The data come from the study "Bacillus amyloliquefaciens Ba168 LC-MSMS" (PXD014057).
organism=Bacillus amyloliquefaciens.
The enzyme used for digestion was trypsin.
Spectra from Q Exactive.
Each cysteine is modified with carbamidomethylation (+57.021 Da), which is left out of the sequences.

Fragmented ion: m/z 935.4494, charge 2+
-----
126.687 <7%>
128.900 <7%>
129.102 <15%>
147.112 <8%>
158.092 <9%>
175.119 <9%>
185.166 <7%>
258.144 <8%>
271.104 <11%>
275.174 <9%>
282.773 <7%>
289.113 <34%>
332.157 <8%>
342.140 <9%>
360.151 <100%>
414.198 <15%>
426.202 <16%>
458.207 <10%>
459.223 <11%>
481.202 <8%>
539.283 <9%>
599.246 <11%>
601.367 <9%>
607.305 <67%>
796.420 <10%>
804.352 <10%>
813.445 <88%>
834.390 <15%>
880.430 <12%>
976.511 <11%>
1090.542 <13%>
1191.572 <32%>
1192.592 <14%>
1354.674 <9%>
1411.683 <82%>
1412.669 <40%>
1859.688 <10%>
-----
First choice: SSNAVGYTNYPDNVIQK
Posterior probability: 99%
Modified residues: none
Molecular formula: C81H124N22O29
Cleavages seen: 10 of 16
Stretches of unproven order: S1-N3, Y7-T8, P11-D12, N13-I15
Matched peaks: y1-H2O+ = 129.102, y1+ = 147.112, y2-NH3+ = 258.144, b3-H2O+ = 271.104, y2+ = 275.174, b3+ = 289.113, a4+ = 332.157, b4-H2O+ = 342.140, b4+ = 360.151, internal PDNV = 426.202, b5+ = 459.223, internal PDNVI = 539.283, y5+ = 601.367, y7-NH3+ = 796.420, y7+ = 813.445, y8+ = 976.511, y9+ = 1090.542, y11+ = 1354.674, y12+ = 1411.683